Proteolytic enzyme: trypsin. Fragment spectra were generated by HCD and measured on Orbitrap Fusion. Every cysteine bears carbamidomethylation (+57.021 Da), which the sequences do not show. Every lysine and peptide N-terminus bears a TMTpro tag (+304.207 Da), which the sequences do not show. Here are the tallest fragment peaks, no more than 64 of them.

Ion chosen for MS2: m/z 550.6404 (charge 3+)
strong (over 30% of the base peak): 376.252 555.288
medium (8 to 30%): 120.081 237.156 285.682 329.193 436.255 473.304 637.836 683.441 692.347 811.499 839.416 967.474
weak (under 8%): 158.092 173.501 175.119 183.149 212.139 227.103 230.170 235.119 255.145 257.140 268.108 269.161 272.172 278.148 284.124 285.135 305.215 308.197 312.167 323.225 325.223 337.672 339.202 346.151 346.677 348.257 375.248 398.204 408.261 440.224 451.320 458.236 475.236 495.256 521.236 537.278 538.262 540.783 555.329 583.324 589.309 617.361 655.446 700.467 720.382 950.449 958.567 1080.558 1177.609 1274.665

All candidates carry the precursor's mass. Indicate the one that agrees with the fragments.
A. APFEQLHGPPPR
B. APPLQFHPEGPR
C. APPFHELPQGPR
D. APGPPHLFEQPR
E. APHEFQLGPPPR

APPLQFHPEGPR, listed as B. b and y ions matched in the spectrum: 8 for A, 21 for B, 11 for C, 8 for D and 8 for E.

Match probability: 0.99
Peak labels: 120.081 immonium F | 158.092 y1-NH3 | 175.119 y1 | 227.103 int(PE) | 235.119 int(HP) | 255.145 y2-NH3 | 257.140 int(FH-CO) | 272.172 y2 | 278.148 y5++ | 284.124 int(PEG) | 285.135 int(FH) | 305.215 tag ion | 308.197 int(PPL) | 312.167 y3-NH3 | 329.193 y3 | 337.672 y6-H2O++ | 339.202 int(PLQ) | 346.677 y6++ | 348.257 a1 | 376.252 b1 | 436.255 int(PPLQ) | 440.224 y4-H2O | 458.236 y4 | 473.304 b2 | 475.236 y8-H2O++ | 537.278 y5-H2O | 538.262 y5-NH3 | 540.783 y9++ | 555.288 y5 | 583.324 int(PPLQF) | 589.309 y10++ | 637.836 y11++ | 655.446 a4 | 683.441 b4 | 692.347 y6 | 720.382 int(PPLQFH) | 811.499 b5 | 839.416 y7 | 950.449 y8-NH3 | 958.567 b6 | 967.474 y8 | 1080.558 y9 | 1177.609 y10 | 1274.665 y11